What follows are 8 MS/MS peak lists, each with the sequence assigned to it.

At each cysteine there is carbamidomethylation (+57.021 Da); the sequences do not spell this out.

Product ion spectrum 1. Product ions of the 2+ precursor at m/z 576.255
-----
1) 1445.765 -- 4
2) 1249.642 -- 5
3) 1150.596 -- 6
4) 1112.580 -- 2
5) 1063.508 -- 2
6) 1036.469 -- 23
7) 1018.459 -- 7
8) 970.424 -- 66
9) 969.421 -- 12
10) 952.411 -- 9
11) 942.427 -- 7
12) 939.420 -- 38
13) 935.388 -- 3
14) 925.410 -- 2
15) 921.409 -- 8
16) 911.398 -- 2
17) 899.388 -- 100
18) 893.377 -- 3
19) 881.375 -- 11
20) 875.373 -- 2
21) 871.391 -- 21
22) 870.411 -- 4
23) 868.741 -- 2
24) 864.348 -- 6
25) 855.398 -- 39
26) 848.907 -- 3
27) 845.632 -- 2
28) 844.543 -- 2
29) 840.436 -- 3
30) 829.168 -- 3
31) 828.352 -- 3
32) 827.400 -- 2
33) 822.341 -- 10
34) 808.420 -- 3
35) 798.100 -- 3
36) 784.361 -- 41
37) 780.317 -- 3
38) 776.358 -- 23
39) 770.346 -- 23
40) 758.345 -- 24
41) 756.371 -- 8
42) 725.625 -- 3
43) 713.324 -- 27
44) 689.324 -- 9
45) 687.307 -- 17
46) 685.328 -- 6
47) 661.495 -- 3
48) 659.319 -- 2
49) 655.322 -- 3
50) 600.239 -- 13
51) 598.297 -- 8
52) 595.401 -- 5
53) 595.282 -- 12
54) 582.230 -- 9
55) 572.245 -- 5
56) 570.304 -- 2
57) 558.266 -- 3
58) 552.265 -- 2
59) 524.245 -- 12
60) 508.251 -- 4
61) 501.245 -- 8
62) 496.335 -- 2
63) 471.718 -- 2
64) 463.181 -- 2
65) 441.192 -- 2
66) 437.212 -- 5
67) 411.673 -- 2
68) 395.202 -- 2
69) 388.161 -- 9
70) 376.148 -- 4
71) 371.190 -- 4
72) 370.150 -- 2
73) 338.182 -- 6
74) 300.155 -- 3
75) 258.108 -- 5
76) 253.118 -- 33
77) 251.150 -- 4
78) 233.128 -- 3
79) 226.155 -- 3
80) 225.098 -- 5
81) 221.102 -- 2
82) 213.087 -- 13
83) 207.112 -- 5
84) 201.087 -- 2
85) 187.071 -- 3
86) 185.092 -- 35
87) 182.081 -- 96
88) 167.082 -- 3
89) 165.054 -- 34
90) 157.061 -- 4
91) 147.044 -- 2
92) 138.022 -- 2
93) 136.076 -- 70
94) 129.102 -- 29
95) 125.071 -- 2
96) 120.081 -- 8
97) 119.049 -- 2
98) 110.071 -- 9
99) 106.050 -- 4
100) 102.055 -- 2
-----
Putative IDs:
1) DPYSHLGEAY (confidence 99%)
Formula: C52H70N12O18 | Matched intensity: 69% | Backbone bonds with an ion: 9 of 9
Peak assignments: imm(E) = 102.055, imm(H) = 110.071, imm(Y) = 136.076, y1 = 182.081, a2 = 185.092, internal GE = 187.071, internal EA = 201.087, b2 = 213.087, internal SH = 225.098, internal HL = 251.150, y2 = 253.118, internal GEA = 258.108, internal LGE = 300.155, internal SHL = 338.182, internal YSH-H2O = 370.150, internal LGEA = 371.190, b3 = 376.148, internal YSH = 388.161, internal SHLG = 395.202, internal HLGE = 437.212, b8-H2O++ = 441.192, b4 = 463.181, internal YSHL = 501.245, y5 = 552.265, a5 = 572.245, b5-H2O = 582.230, internal PYSHL = 598.297, b5 = 600.239, internal PYSHLG = 655.322, a6 = 685.328, y6 = 689.324, b6 = 713.324, y7-H2O = 758.345, b7 = 770.346, y7 = 776.358, a8 = 871.391, b8-H2O = 881.375, b8 = 899.388, y8-H2O = 921.409, y8 = 939.420, a9 = 942.427, b9-H2O = 952.411, b9 = 970.424, y9-H2O = 1018.459, y9 = 1036.469

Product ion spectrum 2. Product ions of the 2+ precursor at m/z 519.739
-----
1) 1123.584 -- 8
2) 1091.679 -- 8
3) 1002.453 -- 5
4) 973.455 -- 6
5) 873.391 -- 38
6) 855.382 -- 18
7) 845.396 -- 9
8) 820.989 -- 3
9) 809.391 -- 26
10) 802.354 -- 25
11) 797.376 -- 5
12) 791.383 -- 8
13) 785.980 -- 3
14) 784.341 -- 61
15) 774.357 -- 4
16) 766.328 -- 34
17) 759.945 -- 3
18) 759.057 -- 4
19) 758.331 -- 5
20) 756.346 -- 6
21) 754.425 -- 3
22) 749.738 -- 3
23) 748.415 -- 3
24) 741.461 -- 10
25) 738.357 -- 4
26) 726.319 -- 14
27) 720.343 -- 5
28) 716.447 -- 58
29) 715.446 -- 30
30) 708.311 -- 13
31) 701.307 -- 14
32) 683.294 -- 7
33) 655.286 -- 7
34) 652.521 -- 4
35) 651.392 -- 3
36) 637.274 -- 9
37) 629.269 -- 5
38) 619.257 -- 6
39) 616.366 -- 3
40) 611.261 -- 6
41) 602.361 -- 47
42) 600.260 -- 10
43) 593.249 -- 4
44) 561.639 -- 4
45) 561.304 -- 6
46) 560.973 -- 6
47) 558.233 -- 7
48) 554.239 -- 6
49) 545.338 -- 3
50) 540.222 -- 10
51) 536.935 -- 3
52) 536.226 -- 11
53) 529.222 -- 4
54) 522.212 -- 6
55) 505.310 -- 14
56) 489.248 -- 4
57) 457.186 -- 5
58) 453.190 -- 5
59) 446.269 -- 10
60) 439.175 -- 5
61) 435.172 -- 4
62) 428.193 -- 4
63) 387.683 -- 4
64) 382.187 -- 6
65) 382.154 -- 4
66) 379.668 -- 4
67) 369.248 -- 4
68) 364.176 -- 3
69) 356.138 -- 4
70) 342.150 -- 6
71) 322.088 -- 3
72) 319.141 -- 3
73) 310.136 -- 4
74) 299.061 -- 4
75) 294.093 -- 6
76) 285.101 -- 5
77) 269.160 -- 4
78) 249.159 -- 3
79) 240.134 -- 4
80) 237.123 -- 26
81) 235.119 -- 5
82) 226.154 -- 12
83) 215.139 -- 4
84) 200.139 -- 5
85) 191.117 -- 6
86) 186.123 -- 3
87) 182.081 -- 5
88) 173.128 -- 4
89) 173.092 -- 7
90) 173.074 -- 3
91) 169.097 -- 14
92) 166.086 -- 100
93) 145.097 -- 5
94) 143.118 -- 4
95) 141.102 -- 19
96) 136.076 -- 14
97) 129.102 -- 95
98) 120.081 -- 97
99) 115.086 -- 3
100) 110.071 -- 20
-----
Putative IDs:
1) FPHM[+15.9949]ATTAF (confidence 99%)
Formula: C48H67N11O13S | Matched intensity: 43% | Backbone bonds with an ion: 6 of 8
Peak assignments: imm(H) = 110.071, imm(F) = 120.081, y1 = 166.086, y2 = 237.123, b6-H2O++ = 342.150, internal HM[+15.9949]A = 356.138, b3-H2O = 364.176, internal PHM[+15.9949] = 382.154, b3 = 382.187, b8-H2O++ = 428.193, internal PHM[+15.9949]A = 453.190, internal HM[+15.9949]AT = 457.186, b4 = 529.222, internal PHM[+15.9949]AT = 554.239, b5 = 600.260, internal PHM[+15.9949]ATT = 655.286, b6-H2O = 683.294, b6 = 701.307, b7-CH4SO = 738.357, a7 = 774.357, b7-H2O = 784.341, b7 = 802.354, b8-CH4SO = 809.391, a8 = 845.396, b8-H2O = 855.382, b8 = 873.391

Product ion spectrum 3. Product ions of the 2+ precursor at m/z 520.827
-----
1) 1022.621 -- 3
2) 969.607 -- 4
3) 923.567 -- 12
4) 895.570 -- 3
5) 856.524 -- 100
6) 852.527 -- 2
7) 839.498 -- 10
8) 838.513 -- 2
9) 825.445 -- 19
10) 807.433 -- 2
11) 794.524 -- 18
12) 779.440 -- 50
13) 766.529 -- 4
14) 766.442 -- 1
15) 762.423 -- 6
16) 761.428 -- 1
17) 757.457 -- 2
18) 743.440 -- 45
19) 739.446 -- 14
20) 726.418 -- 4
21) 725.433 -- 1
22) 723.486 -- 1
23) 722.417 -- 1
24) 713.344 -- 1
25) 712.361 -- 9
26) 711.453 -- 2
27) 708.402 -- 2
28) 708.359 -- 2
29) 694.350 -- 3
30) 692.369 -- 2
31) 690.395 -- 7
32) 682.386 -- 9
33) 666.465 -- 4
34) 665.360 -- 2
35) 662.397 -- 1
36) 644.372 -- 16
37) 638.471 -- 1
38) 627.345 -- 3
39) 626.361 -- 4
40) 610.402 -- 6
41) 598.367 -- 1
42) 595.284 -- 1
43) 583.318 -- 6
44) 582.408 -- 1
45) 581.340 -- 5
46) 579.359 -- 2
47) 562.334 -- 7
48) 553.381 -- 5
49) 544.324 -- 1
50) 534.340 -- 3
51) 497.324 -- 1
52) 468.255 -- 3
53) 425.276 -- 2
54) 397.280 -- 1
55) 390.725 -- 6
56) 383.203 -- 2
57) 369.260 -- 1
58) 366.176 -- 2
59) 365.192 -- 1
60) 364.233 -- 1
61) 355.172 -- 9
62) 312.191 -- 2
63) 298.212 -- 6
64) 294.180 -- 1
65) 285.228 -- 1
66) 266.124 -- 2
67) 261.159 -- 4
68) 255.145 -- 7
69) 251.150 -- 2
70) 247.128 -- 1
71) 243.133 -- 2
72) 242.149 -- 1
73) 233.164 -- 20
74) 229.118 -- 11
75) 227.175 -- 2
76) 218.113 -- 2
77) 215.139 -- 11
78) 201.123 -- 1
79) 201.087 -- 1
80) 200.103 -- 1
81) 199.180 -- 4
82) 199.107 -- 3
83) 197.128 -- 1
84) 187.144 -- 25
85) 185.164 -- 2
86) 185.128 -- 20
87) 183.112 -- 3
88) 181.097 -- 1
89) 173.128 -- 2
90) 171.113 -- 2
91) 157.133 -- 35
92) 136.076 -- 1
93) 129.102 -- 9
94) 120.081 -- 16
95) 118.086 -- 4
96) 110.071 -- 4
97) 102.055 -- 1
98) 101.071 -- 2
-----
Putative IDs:
1) ALLVRLQEV (confidence 99%)
Formula: C47H85N13O13 | Matched intensity: 50% | Backbone bonds with an ion: 8 of 8
Peak assignments: imm(Q) = 101.071, imm(E) = 102.055, y1 = 118.086, a2 = 157.133, b2 = 185.128, internal LL-CO = 199.180, internal LL = 227.175, y2-H2O = 229.118, internal LQ = 242.149, y2 = 247.128, b3 = 298.212, internal LVR = 369.260, b4 = 397.280, b5 = 553.381, y5-H2O = 626.361, y5-NH3 = 627.345, a6 = 638.471, y5 = 644.372, b6 = 666.465, y6-H2O = 725.433, y6-NH3 = 726.418, y6 = 743.440, a7 = 766.529, b7 = 794.524, y7-H2O = 838.513, y7-NH3 = 839.498, y7 = 856.524, a8 = 895.570, b8 = 923.567, y8 = 969.607

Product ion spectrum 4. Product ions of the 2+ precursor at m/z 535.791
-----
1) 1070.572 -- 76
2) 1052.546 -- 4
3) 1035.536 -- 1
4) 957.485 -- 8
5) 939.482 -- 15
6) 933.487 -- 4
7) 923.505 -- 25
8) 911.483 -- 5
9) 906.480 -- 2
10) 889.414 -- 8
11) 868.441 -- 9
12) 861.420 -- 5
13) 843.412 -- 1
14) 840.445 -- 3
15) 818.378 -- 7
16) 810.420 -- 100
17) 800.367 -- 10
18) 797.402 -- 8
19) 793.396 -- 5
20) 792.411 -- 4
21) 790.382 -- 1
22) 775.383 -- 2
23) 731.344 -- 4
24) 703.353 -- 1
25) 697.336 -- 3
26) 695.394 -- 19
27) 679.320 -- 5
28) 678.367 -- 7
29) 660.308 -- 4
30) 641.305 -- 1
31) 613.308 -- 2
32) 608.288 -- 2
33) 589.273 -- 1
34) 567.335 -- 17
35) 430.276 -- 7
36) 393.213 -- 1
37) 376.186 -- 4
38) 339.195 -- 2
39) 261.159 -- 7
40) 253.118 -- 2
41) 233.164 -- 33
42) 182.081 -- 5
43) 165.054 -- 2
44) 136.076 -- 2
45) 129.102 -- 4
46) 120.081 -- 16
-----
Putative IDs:
1) FIDQHRAAL (confidence 99%)
Formula: C48H75N15O13 | Matched intensity: 80% | Backbone bonds with an ion: 8 of 8
Peak assignments: imm(F) = 120.081, a2 = 233.164, b2 = 261.159, b3 = 376.186, y4 = 430.276, y5 = 567.335, a5 = 613.308, b5 = 641.305, y6-NH3 = 678.367, y6 = 695.394, y7-H2O = 792.411, y7-NH3 = 793.396, b6 = 797.402, y7 = 810.420, a7 = 840.445, b7 = 868.441, y8-NH3 = 906.480, a8 = 911.483, y8 = 923.505, b8 = 939.482, prec = 1070.572

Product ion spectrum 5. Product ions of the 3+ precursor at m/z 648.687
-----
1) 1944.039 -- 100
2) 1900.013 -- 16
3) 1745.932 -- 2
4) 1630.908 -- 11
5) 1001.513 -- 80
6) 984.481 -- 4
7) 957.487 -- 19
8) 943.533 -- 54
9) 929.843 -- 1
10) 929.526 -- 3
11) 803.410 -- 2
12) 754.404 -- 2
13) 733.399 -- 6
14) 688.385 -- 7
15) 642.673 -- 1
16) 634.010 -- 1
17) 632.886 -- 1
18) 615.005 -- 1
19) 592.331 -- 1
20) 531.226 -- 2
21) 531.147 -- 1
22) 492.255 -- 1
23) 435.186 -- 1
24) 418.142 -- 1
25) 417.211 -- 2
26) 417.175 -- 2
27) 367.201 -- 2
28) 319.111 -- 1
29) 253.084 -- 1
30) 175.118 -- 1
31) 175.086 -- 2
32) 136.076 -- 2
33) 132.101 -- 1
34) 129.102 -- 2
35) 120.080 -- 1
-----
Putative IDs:
1) TPDIRRFDPIPAQYVR (confidence 90%)
Formula: C88H138N26O24 | Matched intensity: 79% | Backbone bonds with an ion: 7 of 15
Peak assignments: imm(F) = 120.080, imm(Y) = 136.076, y1 = 175.118, y6++ = 367.201, b8-H2O++ = 492.255, y15+++ = 615.005, prec-H2O+++ = 642.673, y6 = 733.399, b13++ = 754.404, y8 = 943.533, b8-NH3 = 984.481, b8 = 1001.513, y13 = 1630.908, y14 = 1745.932, prec = 1944.039

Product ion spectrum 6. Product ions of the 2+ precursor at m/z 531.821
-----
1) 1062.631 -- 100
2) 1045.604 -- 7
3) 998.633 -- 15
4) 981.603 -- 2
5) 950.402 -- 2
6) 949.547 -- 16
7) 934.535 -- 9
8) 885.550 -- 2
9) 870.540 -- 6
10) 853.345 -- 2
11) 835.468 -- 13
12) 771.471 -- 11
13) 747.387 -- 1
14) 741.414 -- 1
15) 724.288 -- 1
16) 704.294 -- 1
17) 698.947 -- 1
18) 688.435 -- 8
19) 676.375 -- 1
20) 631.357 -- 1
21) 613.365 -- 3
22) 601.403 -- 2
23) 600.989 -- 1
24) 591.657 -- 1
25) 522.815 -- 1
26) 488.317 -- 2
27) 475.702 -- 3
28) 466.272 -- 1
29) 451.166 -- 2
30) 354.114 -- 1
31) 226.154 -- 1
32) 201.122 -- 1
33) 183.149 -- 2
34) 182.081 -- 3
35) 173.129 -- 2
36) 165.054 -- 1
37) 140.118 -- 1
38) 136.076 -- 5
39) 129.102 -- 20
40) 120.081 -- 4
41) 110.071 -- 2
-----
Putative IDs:
1) KVM[+15.9949]SISIRL (confidence 90%)
Formula: C46H87N13O13S | Matched intensity: 59% | Backbone bonds with an ion: 6 of 8
Peak assignments: b8++ = 466.272, y4 = 488.317, prec-H2O++ = 522.815, y5 = 601.403, y6 = 688.435, y7-CH4SO = 771.471, y7 = 835.468, y8-CH4SO = 870.540, y8 = 934.535, prec = 1062.631

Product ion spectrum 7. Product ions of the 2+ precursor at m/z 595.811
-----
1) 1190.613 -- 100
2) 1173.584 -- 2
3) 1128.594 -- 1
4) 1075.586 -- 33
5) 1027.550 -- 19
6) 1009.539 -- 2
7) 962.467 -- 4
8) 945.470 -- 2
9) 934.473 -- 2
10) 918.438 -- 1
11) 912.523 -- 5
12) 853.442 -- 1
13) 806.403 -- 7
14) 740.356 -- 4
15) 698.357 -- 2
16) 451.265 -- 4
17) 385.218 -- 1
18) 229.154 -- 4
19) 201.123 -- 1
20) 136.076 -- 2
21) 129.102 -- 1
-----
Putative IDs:
1) DLRPEEIRY (confidence 99%)
Formula: C52H83N15O17 | Matched intensity: 80% | Backbone bonds with an ion: 5 of 8
Peak assignments: imm(Y) = 136.076, a2 = 201.123, b3 = 385.218, y3 = 451.265, b6 = 740.356, y6 = 806.403, b7 = 853.442, y7-NH3 = 945.470, b8 = 1009.539, y8 = 1075.586, prec = 1190.613

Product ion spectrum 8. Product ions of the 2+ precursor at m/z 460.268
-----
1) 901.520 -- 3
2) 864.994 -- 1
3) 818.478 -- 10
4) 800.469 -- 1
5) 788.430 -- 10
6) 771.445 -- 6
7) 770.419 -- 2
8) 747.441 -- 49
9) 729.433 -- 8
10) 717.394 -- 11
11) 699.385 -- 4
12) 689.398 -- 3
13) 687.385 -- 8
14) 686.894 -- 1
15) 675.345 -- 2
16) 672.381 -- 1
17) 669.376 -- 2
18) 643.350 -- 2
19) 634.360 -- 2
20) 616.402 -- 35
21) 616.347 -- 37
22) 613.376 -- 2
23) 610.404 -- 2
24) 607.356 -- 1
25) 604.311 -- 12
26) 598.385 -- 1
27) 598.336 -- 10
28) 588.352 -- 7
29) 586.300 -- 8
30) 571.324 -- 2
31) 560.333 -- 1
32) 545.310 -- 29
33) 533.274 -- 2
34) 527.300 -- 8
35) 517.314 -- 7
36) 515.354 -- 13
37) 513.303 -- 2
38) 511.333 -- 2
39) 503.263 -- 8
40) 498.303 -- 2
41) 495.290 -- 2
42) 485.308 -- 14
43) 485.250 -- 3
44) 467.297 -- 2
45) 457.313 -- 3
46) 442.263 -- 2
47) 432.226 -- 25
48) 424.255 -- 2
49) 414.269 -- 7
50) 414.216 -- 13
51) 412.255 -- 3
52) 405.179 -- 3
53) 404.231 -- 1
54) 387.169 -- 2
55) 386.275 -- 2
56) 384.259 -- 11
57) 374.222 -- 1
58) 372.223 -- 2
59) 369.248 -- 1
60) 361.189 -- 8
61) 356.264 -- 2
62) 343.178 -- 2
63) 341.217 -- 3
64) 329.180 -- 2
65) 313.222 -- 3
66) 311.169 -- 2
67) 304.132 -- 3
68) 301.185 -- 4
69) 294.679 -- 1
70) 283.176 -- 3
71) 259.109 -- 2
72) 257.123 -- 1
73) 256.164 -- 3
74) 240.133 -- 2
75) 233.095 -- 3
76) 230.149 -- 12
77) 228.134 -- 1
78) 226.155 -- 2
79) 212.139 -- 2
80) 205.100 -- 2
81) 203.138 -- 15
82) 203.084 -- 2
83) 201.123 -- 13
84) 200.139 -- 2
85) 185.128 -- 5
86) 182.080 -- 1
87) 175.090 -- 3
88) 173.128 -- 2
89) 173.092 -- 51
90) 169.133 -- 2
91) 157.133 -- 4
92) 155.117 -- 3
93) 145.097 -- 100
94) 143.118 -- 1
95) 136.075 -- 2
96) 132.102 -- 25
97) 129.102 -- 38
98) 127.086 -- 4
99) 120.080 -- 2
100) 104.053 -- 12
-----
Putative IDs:
1) TAMTKALAL (confidence 99%)
Formula: C40H74N10O12S | Matched intensity: 63% | Backbone bonds with an ion: 8 of 8
Peak assignments: imm(M) = 104.053, y1 = 132.102, a2 = 145.097, b2 = 173.092, internal AM-CO = 175.090, y2-H2O = 185.128, internal KA = 200.139, internal AM = 203.084, y2 = 203.138, internal MT-CO = 205.100, internal TK-H2O = 212.139, internal TK = 230.149, internal MT = 233.095, internal ALA = 256.164, internal TKA-H2O = 283.176, internal TKA = 301.185, b3 = 304.132, internal KAL = 313.222, internal MTK-H2O = 343.178, internal MTK = 361.189, y4-H2O = 369.248, y7++ = 374.222, internal KALA = 384.259, b4-H2O = 387.169, b4 = 405.179, internal TKAL = 414.269, internal AMTK = 432.226, y5 = 515.354, b5 = 533.274, b6-H2O = 586.300, y6-H2O = 598.385, b6 = 604.311, y6 = 616.402, a7 = 689.398, b7-H2O = 699.385, b7 = 717.394, y7-H2O = 729.433, y7 = 747.441, b8-H2O = 770.419, b8 = 788.430, y8-H2O = 800.469, y8 = 818.478

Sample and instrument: The study looks for mycobacterial peptides presented by HLA molecules on THP-1 macrophages infected with BCG, to find new tuberculosis vaccine antigens. HLA class I (W6/32) peptides were eluted from infected cells under several conditions (live or heat-killed BCG, with or without IFN-gamma plus anti-IL10, harvested at 1 or 7 days). Each sample was split into two HPLC fraction pools. PMA-differentiated THP-1 cells infected with BCG-GFP; lysis, immunoprecipitation with W6/32 (HLA class I), acid elution, RP-HPLC cleanup into two pooled fractions (odd/even); nanoLC-MS/MS on Orbitrap Fusion Lumos, HCD, searched with no enzyme specificity. The workflow contained no protease digestion step. Spectra were acquired on Orbitrap Fusion Lumos.